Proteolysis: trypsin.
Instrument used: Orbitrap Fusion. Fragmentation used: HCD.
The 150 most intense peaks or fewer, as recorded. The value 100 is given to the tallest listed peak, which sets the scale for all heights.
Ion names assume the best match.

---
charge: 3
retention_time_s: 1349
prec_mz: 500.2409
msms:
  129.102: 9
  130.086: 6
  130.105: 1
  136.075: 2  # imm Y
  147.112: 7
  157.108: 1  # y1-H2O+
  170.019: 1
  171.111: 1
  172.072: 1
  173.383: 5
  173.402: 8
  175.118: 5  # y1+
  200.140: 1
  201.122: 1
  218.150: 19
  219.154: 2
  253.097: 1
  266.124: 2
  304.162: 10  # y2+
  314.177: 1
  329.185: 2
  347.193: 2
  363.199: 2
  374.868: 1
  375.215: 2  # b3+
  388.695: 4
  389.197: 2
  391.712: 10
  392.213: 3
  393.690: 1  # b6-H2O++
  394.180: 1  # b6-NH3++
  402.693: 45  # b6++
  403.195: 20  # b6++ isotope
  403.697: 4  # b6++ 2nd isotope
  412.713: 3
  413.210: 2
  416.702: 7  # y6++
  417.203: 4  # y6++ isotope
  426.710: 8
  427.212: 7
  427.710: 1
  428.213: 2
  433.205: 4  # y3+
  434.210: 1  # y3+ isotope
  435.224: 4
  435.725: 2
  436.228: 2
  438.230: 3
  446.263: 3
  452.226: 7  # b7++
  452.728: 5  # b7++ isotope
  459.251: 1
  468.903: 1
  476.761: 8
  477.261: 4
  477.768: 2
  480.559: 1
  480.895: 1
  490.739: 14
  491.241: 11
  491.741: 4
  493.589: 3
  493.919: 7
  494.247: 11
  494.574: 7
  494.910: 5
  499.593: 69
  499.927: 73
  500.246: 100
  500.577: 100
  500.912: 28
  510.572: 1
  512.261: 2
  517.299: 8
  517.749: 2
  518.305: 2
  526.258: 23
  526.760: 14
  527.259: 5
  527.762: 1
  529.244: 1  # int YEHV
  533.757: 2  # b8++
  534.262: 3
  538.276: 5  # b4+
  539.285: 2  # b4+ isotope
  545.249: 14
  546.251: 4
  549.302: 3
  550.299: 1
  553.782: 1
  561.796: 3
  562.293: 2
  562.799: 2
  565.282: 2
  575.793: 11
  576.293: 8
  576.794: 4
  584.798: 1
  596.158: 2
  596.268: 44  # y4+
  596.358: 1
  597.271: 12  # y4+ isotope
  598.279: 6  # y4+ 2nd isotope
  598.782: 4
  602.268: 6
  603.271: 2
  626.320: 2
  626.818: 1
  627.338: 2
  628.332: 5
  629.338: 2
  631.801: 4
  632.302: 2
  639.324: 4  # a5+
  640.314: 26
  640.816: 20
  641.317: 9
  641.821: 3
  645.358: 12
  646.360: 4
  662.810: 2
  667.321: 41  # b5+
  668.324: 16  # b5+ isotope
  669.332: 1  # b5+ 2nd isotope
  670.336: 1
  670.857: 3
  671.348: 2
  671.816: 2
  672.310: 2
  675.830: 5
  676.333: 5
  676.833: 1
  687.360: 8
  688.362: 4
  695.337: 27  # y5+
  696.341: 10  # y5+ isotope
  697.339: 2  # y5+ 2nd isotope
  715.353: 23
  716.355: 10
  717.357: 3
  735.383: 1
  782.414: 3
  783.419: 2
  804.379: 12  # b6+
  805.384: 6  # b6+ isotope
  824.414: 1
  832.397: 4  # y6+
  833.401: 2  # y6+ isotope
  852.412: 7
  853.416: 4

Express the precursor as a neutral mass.
Applying (m/z − 1.00728) × 3 yields 1497.701 Da.

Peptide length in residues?
The peptide is 11 residues long.

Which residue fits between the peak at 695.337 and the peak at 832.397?
It works out to 137.060, which fits histidine (H) (residue mass 137.059).

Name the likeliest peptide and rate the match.
#1 RAFYEHVYEER: 99%
Likely co-fragmented peptide: RWSDGLHQAVEAK, charge 3, m/z 499.59; its peaks: y1+ 147.112, y2+ 218.150, y3+ 347.193, y4+ 446.263, y5+ 517.299, b4+ 545.249, b5+ 602.268, y6+ 645.358, b6+ 715.353, y7+ 782.414, b7+ 852.412